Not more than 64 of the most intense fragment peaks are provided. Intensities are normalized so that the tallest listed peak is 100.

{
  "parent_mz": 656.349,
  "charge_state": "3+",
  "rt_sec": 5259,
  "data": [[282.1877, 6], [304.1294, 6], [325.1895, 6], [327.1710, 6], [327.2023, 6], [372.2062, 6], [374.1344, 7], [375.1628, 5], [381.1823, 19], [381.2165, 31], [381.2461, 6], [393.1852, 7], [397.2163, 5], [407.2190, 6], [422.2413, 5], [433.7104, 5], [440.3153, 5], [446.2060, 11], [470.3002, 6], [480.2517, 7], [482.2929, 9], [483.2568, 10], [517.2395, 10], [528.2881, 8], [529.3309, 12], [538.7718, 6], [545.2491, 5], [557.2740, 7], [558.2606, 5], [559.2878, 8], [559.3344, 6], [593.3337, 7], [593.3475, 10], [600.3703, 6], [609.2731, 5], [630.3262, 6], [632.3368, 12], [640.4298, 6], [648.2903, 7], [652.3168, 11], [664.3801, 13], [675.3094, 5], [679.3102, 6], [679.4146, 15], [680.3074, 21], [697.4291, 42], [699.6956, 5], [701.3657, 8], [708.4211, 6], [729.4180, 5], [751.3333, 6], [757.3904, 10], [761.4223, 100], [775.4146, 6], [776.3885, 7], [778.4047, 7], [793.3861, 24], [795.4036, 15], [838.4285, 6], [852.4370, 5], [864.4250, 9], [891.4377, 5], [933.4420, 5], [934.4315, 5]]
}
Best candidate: YAIC(pam)SALAASALPALVM(ox)SK
Confidence: 99%
PTMs: propionamide on C4 and oxidation on M17
Formula: C87H147N21O26S2
Explained intensity: 50%
Cleavages seen: 9 of 18
Organism: Homo sapiens
Order taken from the database: Y1-S5, A9-L12, M17-K19
Labelled peaks:
- internal ALAA, 327.2023
- y7-18^2+, 372.2062
- y3, 381.1823
- y7^2+, 381.2165
- internal AIC(pam)S, 446.2060
- y4, 480.2517
- internal PALVM(ox), 528.2881
- y5, 593.3337
- y6-64, 600.3703
- b5, 609.2731
- a6, 652.3168
- y6, 664.3801
- b6, 680.3074
- y7-64, 697.4291
- y7, 761.4223
- b7, 793.3861
- b8, 864.4250

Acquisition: Taxonomy: Homo sapiens. The sample: material: cerebral cortex; clinical group: chronic traumatic encephalopathy; extract: sarkosyl-insoluble fraction. Digestion was done with trypsin. MS/MS acquired on timsTOF Pro.